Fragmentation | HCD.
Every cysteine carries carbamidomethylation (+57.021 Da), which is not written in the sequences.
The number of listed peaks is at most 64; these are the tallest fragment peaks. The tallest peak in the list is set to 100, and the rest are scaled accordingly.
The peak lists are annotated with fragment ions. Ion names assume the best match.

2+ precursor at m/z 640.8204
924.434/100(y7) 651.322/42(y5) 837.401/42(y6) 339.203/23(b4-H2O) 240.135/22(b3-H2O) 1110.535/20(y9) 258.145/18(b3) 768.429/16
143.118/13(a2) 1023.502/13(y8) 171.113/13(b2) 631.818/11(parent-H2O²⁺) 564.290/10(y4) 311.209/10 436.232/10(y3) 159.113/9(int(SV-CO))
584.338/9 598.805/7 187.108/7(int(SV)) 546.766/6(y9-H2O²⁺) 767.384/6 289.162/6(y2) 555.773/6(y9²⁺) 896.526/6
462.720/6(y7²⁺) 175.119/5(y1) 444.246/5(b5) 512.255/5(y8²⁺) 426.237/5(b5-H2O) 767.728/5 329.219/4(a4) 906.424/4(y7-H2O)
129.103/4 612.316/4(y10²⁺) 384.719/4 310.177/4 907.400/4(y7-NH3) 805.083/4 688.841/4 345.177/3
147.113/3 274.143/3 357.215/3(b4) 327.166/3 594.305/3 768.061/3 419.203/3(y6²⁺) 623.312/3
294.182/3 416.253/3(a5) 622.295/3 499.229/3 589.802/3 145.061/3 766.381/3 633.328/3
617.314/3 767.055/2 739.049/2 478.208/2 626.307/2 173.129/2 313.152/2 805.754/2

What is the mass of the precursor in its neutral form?
With 1.00728 as the proton mass, (m/z − 1.00728) × 2 = 1279.626 Da.

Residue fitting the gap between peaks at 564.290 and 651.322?
Gap 87.032: serine (S), residue mass 87.032.

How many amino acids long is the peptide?
Length: 11 residues.

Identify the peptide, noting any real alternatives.
* GLSVSWSQFNR: 90%